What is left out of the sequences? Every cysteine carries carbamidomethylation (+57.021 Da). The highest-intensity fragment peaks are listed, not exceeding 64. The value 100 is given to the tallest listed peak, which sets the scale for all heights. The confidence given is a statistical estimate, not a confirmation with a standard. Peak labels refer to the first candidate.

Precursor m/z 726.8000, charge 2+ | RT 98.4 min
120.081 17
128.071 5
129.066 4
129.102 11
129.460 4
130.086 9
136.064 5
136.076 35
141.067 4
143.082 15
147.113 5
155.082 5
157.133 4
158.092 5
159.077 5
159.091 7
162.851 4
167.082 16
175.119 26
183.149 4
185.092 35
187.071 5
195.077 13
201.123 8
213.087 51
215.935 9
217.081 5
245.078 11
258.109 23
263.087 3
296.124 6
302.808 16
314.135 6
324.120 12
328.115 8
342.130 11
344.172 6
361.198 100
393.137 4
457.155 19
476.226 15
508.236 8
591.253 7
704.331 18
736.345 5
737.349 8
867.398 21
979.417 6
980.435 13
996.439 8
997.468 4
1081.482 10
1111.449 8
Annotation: y1 (175.12), y2 (361.20), y3 (476.23), y4 (591.25), y5 (704.33), y6 (867.40), y7 (996.44), b2 (213.09), b3 (342.13), b4 (457.16), y1-17 (158.09), y2-17 (344.17), y7-17 (979.42), b2-18 (195.08), b3-18 (324.12), a1 (128.07), a2 (185.09), a3 (314.14), int. GE-28 (159.08), int. GE (187.07), int. ED-28 (217.08), int. ED (245.08), Imm-Y (136.08), Imm-W (159.09)
Best match: (+26.02)-EGEDEYLDDWR, probability 0.85
PTMs: an acetaldehyde adduct on the N-terminus
Calculated monoisotopic mass: 1451.5841 Da
Precursor mass error: +0.9 ppm
Cleavages seen: 9 of 10

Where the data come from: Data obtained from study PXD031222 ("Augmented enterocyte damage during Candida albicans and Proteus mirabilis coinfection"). The study covers Candida albicans and Proteus mirabilis HI4320. Digestion enzyme: trypsin. Acquisition was done on Q Exactive HF.